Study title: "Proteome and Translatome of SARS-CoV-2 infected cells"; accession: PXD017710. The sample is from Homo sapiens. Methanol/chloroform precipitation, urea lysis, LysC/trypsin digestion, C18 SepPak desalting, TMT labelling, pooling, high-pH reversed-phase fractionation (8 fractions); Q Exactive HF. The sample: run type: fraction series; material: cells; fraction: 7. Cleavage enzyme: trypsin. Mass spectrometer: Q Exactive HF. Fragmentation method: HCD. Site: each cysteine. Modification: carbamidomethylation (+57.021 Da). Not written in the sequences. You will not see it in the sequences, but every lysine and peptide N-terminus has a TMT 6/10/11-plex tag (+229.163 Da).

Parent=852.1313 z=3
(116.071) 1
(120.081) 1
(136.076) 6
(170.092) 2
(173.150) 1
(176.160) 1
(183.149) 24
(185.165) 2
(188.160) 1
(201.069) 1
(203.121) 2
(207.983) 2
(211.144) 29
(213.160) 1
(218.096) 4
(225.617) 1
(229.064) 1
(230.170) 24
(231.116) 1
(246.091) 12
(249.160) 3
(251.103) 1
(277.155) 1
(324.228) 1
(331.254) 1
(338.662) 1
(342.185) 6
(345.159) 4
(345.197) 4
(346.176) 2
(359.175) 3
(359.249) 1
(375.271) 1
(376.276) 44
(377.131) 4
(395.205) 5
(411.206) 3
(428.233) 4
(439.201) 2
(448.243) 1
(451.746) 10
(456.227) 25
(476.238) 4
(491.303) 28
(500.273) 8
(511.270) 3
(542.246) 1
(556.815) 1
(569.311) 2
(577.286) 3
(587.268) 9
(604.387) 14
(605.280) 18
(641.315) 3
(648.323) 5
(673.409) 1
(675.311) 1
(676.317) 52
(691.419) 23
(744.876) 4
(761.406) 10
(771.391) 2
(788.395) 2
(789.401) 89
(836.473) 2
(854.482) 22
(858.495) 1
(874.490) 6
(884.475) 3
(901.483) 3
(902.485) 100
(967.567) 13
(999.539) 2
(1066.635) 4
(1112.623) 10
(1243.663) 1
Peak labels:
376.276: y1 +K
491.303: y2 +D
604.387: y3 +I
691.419: y4 +S
854.482: y5 +Y
967.567: y6 +I
1066.635: y7 +V
345.197: b1 +D
476.238: b2 +M
605.280: b3 +E
676.317: b4 +A
789.401: b5 +L
902.485: b6 +L
999.539: b7 +P
1112.623: b8 +L
1243.663: b9 +M
359.249: y1-17
673.409: y4-18
836.473: y5-18
874.490: y13-18^2
587.268: b3-18
771.391: b5-18
884.475: b6-18
448.243: a2
577.286: a3
648.323: a4
761.406: a5
183.149: internal LP-28
185.165: internal VI-28
203.121: internal MV-28
211.144: internal LP
213.160: internal VI
218.096: internal MN-28
231.116: internal MV
246.091: internal MN
249.160: internal IY-28
251.103: internal YS
277.155: internal IY
324.228: internal LLP
342.185: internal PLM
345.159: internal NMV
359.175: internal LMN
377.131: internal MNM
456.227: internal PLMN
136.076: imm. Y
230.170: intact tag
Leading candidate: DMEALLPLMNMVIYSIDK (99%)
Monoisotopic mass: 2553.3662 Da; Explained intensity: 90%; From protein: PAT complex subunit CCDC47 (CCDC47, Q96A33); Precursor neutral mass: 2553.372 Da; Order not fixed by the main ion series: N10-M11